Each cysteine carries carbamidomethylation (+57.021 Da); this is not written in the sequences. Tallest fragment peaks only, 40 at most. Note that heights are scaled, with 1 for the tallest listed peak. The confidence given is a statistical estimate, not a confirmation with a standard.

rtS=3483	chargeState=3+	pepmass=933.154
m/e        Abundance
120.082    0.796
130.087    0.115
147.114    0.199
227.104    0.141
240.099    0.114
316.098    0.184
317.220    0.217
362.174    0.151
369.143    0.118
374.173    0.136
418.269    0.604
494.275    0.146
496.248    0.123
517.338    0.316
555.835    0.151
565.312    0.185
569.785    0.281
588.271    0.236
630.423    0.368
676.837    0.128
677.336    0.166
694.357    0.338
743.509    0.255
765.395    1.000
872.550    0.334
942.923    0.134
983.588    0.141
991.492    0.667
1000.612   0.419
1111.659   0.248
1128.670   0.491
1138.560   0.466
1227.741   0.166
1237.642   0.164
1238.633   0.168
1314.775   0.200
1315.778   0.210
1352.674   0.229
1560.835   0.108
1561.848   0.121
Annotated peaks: 765.395 -> b8 | 120.082 -> imm. F | 991.492 -> b10 | 418.269 -> y4 | 1128.670 -> y10 | 1138.560 -> b11 | 1000.612 -> y9 | 630.423 -> y6 | 694.357 -> b7 | 872.550 -> y8 | 517.338 -> y5 | 569.785 -> b11(2+) | 743.509 -> y7 | 588.271 -> internal PEFVD | 317.220 -> y3 | 1315.778 -> y12 iso1 | 1314.775 -> y12 | 147.114 -> y1 | 565.312 -> b6 | 1227.741 -> y11 | 677.336 -> b13(2+) iso1 | 1237.642 -> b12 | 362.174 -> internal FVD | 555.835 -> y10-H2O(2+) | 494.275 -> b5 | 983.588 -> y9-NH3 | 227.104 -> internal PE | 374.173 -> internal PEF | 676.837 -> b13(2+) | 496.248 -> b10(2+) | 1561.848 -> y14 iso1 | 130.087 -> y1-NH3 | 1560.835 -> y14
Assignment: TAAIHAEAPEFVDMSVQQEILVTGIK
Chance of being right: 99%
Mods: none | Elemental formula: C124H201N31O40S | Theoretical neutral mass: 2796.4368 Da | Matched intensity: 89% | Measured neutral mass: 2796.440 Da

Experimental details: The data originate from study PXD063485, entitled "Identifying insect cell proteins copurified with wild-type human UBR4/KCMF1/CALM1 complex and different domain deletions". The material is from Trichoplusia ni. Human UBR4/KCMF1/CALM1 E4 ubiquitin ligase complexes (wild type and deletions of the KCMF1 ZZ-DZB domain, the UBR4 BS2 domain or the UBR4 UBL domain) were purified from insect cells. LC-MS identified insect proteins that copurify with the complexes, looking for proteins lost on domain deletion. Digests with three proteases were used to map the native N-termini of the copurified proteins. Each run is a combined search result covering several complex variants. Experimental condition: strain: High Five cells; material: purified recombinant human UBR4/KCMF1/CALM1 complex with copurified insect proteins; extract: HisTrap affinity and size-exclusion purification. Proteins were subjected to digestion with trypsin. The spectra come from Orbitrap Exploris 480, and fragmentation was by HCD.